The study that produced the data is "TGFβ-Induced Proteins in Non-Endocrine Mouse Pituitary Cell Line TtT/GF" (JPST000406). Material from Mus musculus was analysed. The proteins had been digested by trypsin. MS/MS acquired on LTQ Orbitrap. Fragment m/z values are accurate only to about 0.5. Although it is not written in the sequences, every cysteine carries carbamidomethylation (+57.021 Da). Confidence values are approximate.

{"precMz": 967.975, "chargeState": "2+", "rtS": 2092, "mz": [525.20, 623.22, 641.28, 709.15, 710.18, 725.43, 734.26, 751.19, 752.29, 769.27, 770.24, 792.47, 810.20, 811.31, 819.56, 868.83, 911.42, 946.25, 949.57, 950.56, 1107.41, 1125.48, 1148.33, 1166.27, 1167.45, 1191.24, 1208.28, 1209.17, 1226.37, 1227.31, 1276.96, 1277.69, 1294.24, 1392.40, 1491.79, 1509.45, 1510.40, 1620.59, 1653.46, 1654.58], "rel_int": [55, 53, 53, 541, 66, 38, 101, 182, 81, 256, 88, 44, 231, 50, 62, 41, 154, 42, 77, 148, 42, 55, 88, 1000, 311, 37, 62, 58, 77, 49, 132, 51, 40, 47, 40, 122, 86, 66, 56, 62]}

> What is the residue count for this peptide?
Number of residues: 19.

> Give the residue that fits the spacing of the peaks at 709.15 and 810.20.
Between the peaks lies a gap of 101.05, matching threonine (T), for which the residue mass is 101.05.

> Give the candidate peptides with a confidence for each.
{"TPVQSQQPSATTPSGADEK[Label:13C(6)]": "99%"}

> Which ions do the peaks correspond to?
525.20	y5
623.22	b6-H2O
641.28	b6
709.15	y7
710.18	y7 isotope
751.19	b7-H2O
769.27	b7
770.24	b7 isotope
810.20	y8
811.31	y8 isotope
819.56	y16++
868.83	y17++
911.42	y9
1107.41	b11-H2O
1125.48	b11
1148.33	y12-H2O
1166.27	y12
1167.45	y12 isotope
1208.28	b12-H2O
1209.17	b12-H2O isotope
1226.37	b12
1227.31	b12 isotope
1392.40	b14-H2O
1509.45	y15
1510.40	y15 isotope
1620.59	y16-NH3
1653.46	b17
1654.58	b17 isotope

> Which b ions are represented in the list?
b6, b7, b11, b12 and b17.

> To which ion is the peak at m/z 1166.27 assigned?
The peak at m/z 1166.27 is assigned to y12, which represents the last 12 residues (PSATTPSGADEK), charge 1+.

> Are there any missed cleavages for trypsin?
No site was missed.

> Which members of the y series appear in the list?
y5, y7, y8, y9, y12, y15, y16 and y17.